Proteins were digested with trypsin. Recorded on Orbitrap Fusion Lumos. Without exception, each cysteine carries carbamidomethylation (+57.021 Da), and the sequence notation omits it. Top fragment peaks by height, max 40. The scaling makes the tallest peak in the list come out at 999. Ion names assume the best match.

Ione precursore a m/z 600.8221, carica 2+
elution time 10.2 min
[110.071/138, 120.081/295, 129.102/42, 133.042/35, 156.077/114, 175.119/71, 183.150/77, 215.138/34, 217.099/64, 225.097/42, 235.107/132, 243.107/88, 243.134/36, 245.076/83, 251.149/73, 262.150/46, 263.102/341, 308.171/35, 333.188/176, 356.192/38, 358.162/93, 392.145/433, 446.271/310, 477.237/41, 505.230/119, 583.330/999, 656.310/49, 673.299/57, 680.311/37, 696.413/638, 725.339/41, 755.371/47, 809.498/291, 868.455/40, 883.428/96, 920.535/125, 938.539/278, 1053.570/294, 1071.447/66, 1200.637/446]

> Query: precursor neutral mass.
1199.630 Da, where the mass equals 2 times (m/z − 1.00728).

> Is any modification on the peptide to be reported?
None to report.

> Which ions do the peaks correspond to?
y1 175.119, y2 262.150, y3 333.188, y4 446.271, y5 583.330, y6 696.413, y7 809.498, y8 938.539, y9 1053.570, b2 263.102, b3 392.145, b4 505.230, b6 755.371, b7 868.455, y8-H2O 920.535, a2 235.107, a4 477.237, parent 1200.637, int EL-CO 215.138, int EL 243.134, int DE 245.076, int LH 251.149, int DEL 358.162, Imm-H 110.071, Imm-F 120.081

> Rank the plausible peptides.
FDELLHLASR 99%

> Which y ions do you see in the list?
y1, y2, y3, y4, y5, y6, y7, y8 and y9.